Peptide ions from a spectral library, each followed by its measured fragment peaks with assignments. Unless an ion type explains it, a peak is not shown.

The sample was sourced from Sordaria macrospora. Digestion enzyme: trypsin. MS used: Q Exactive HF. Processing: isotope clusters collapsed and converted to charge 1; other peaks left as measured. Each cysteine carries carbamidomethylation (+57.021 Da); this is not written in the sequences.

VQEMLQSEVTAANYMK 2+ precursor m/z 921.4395
228.1350 | 999 = b2
357.1773 | 970 = b3
211.1081 | 422 = b2-NH3
798.3860 | 325 = y7
258.1096 | 303 = int. QE
1113.5314 | 283 = y10
555.2592 | 239 = y4
626.2982 | 237 = y5
897.4511 | 223 = y8
697.3375 | 192 = y6
129.1029 | 186 = y1-H2O
389.1482 | 183 = int. QEM
261.0908 | 182 = int. EM
1223.5634 | 162 = y11-H2O
488.2187 | 154 = b4
147.1130 | 147 = y1
441.2155 | 145 = y3
242.1506 | 141 = int. LQ
278.1534 | 140 = y2
1241.5941 | 139 = y11
1354.6544 | 126 = y12
136.0763 | 120 = imm Y
502.2321 | 105 = int. QEML
1614.7478 | 100 = y14
1026.4786 | 98 = y9
130.0867 | 90 = y1-NH3
374.1747 | 85 = int. EML
340.1501 | 84 = b3-NH3
356.1650 | 71 = int. EML-H2O
200.1401 | 63 = a2
233.0957 | 61 = int. EM-CO
1485.7185 | 60 = y13
349.1512 | 35 = int. ANY
371.1400 | 32 = int. QEM-H2O
245.1325 | 32 = int. ML
217.1374 | 32 = int. ML-CO
601.3004 | 32 = b5
240.0972 | 31 = int. QE-H2O
373.1902 | 29 = int. MLQ
186.0878 | 23 = int. AN
230.1143 | 21 = int. QE-CO
Match confidence: 0.99

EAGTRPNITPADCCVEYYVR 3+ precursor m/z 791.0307
940.4836 | 999 = b9
729.3591 | 971 = y5
175.1195 | 929 = y1
828.4283 | 795 = y6
284.1241 | 674 = int. PAD
600.3178 | 644 = y4
1431.6064 | 637 = y11
708.3403 | 546 = b7-H2O
922.4669 | 528 = b9-H2O
169.0982 | 401 = int. PA
1148.4840 | 373 = y8
437.2536 | 366 = y3
988.4682 | 354 = y7
1263.5155 | 340 = y9
821.4224 | 306 = b8-H2O
726.3590 | 287 = b7
811.4487 | 278 = a8
274.1884 | 265 = y2
212.1037 | 259 = int. PN
497.2506 | 218 = b5-H2O
173.0925 | 191 = a2
258.1100 | 190 = b3
1334.5388 | 181 = y10
183.0773 | 161 = b2-H2O
232.1122 | 102 = int. CV-CO
912.4957 | 101 = a9
515.2600 | 97 = b5
325.1880 | 91 = int. PNI
839.4377 | 87 = b8
240.0991 | 87 = b3-H2O
385.1738 | 81 = int. TPAD
1223.5989 | 76 = b12
201.0883 | 72 = b2
257.1616 | 70 = y2-NH3
1108.5710 | 68 = b11
444.1563 | 66 = int. PADC
276.0652 | 62 = int. DC
321.0709 | 62 = int. CC
260.1097 | 60 = int. CV
Match confidence: 0.99

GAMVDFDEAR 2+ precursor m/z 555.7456
104.0536 | 999 = imm M
752.3136 | 234 = y6
260.1068 | 163 = b3
175.1196 | 161 = y1
120.0810 | 93 = imm F
637.2918 | 88 = y5
101.0719 | 82 = a2
375.2026 | 74 = y3
246.1567 | 50 = y2
Match confidence: 0.99